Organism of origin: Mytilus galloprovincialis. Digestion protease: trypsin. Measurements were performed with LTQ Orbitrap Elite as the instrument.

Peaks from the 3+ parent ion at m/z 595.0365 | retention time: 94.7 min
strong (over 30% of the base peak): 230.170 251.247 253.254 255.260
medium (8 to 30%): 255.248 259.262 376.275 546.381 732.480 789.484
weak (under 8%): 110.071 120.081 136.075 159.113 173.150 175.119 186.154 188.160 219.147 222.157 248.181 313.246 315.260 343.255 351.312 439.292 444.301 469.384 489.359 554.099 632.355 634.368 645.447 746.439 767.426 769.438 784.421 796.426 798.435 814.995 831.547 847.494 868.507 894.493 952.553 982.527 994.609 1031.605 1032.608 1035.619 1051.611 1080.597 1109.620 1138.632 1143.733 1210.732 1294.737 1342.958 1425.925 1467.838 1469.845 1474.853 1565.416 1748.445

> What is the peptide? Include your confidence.
[TMT6plex]-SK[TMT6plex]DYVSVGLK[TMT6plex]
Estimated probability: 99%

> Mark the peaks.
136.075 (imm. Y) | 230.170 (intact tag) | 376.275 (y1) | 489.359 (y2) | 546.381 (y3) | 645.447 (y4) | 732.480 (y5) | 789.484 (b3) | 831.547 (y6) | 952.553 (b4) | 994.609 (y7) | 1051.611 (b5) | 1294.737 (b8)

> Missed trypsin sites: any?
The sequence shows 1: after K2.

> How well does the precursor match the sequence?
From the calculated m/z, 595.0359, an error of +1.0 ppm follows.

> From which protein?
Heparan sulfate proteoglycan 2 (Perlecan) (MGAL_10B066868, A0A8B6E7A6), residues 1574 to 1583.

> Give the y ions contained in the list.
y1, y2, y3, y4, y5, y6 and y7.